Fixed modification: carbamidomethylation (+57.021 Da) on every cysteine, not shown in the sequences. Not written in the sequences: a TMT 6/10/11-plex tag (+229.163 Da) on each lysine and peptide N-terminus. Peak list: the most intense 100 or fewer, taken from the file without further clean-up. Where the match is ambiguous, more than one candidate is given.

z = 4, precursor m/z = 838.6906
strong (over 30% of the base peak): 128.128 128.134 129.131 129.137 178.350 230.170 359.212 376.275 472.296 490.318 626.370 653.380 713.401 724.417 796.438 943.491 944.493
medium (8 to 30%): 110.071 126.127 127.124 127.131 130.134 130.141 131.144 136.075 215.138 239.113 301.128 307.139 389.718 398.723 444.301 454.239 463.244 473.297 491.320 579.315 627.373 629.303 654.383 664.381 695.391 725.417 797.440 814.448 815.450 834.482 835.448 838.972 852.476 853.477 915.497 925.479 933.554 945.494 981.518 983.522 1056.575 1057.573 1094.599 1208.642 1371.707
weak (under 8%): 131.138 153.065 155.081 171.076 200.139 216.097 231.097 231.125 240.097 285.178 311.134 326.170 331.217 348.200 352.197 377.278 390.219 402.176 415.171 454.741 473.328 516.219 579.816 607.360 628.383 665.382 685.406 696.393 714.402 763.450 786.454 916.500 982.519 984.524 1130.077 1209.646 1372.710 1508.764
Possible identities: {"ELPGSTELTGSTNLITHYNLEQAYNK": "almost certain"}
Modifications: only the fixed ones; Molecular formula: C142[13C]8H237N35[15N]2O49; Calculated monoisotopic mass: 3350.7400 Da; Cleavages seen: 17 of 25; Precursor neutral mass: 3350.733 Da; Residues the ladder does not order: P3-G4, T9-T16
Assigned peaks: 472.296 b(2) | 943.491 b(7) | 230.170 whole tag | 490.318 y(2) | 653.380 y(3) | 376.275 y(1) | 359.212 b(1) | 944.493 b(7) iso1 | 626.370 b(4) | 724.417 y(4) | 129.131 reporter ion | 796.438 b(6)-H2O | 128.128 reporter ion | 713.401 b(5) | 128.134 reporter ion | 129.137 reporter ion | 127.131 reporter ion | 814.448 b(6) | 136.075 imm. Y | 852.476 y(5) | 130.134 reporter ion | 130.141 reporter ion | 126.127 reporter ion | 1056.575 b(8) | 473.297 b(2) iso1 | 654.383 y(3) iso1 | 695.391 b(5)-H2O | 491.320 y(2) iso1 | 110.071 imm. H | 835.448 y(5)-NH3 | 239.113 internal-TH | 444.301 a(2) | 131.144 reporter ion | 915.497 a(7) | 1371.707 y(9) | 1208.642 y(8) | 215.138 internal-LT | 981.518 y(6) | 725.417 y(4) iso1 | 797.440 b(6)-H2O iso1 | 815.450 b(6) iso1 | 127.124 reporter ion | 925.479 b(7)-H2O | 627.373 b(4) iso1 | 1057.573 b(8) iso1 | 301.128 internal-HY | 853.477 y(5) iso1 | 1094.599 y(7) | 945.494 b(7) iso2 | 131.138 reporter ion | 516.219 internal-THYN | 231.097 internal-TE | 216.097 internal-TN | 714.402 b(5) iso1 | 331.217 a(1) | 982.519 y(6) iso1 | 685.406 a(5) | 1372.710 y(9) iso1 | 696.393 b(5)-H2O iso1 | 1209.646 y(8) iso1 | 1508.764 y(10) | 916.500 a(7) iso1 | 377.278 y(1) iso1 | 415.171 internal-HYN | 786.454 a(6) | 155.081 internal-PG | 402.176 internal-THY | 352.197 internal-ITH

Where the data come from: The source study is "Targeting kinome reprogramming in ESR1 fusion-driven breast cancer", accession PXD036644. Species in the dataset: Homo sapiens and Mus musculus. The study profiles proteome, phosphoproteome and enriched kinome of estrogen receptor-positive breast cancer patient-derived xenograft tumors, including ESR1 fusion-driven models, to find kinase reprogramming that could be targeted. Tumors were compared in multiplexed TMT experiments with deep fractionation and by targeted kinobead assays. Sample details: material: patient-derived xenograft tumor; clinical group: ER-positive breast cancer; fraction: 05. Proteolytic enzyme: trypsin. Instrument: LTQ Orbitrap; fragmentation: HCD.